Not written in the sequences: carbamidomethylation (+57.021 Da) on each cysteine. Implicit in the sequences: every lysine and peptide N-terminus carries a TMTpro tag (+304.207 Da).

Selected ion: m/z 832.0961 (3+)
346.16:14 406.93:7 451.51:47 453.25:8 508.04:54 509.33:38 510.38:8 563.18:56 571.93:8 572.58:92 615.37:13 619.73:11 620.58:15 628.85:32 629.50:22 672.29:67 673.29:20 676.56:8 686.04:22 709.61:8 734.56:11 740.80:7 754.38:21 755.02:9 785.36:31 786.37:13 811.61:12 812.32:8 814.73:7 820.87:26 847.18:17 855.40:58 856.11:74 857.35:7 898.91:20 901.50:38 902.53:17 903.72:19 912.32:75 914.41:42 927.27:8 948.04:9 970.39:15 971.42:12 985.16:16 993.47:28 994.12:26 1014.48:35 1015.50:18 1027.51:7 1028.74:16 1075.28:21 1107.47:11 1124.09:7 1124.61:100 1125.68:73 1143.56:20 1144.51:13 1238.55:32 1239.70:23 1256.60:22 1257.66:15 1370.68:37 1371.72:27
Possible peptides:
* FYSQAIELNPGNAIYYGNR | 99%
Modified residues: only the fixed ones
Chemical formula: C108[13C]7H169N27[15N]2O33
Precursor mass error: +2.1 ppm
Intensity explained: 63%
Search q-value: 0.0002
From protein: Serine/threonine-protein phosphatase 5 (Ppp5c, Q60676)
Position in protein: 50-68
Residues whose order the peaks leave open: F1-Y2, S3-A5, N12-A13, G17-R19
Fragment annotation: 346.16 [y3+], 509.33 [y4+], 672.29 [y5+], 785.36 [y6+], 970.39 [y8+], 1027.51 [y9+], 1124.61 [y10+], 563.18 [y10++], 1238.55 [y11+], 619.73 [y11++], 676.56 [y12++], 740.80 [y13++], 615.37 [b2+], 901.50 [b5+], 1014.48 [b6+], 1143.56 [b7+], 1256.60 [b8+], 628.85 [b8++], 1370.68 [b9+], 686.04 [b9++], 734.56 [b10++], 855.40 [b13++], 912.32 [b14++], 993.47 [b15++], 1075.28 [b16++], 1107.47 [y10-NH3+], 812.32 [b4-H2O+], 510.38 [y4+ iso1], 673.29 [y5+ iso1], 786.37 [y6+ iso1], 902.53 [b5+ iso1], 1015.50 [b6+ iso1], 1125.68 [y10+ iso1], 1144.51 [b7+ iso1], 1239.70 [y11+ iso1], 1257.66 [b8+ iso1], 1371.72 [b9+ iso1]

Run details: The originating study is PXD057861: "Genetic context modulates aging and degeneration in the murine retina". The sample was taken from Mus musculus. The sample: material: retina; mixed conditions: nine mouse strains at 4, 12 and 18 months, both sexes, plus pooled carrier channel. The enzyme used for digestion was trypsin. MS instrument: Orbitrap Eclipse | fragmentation: CID. MS2 resolution: low (0.5 m/z tolerance).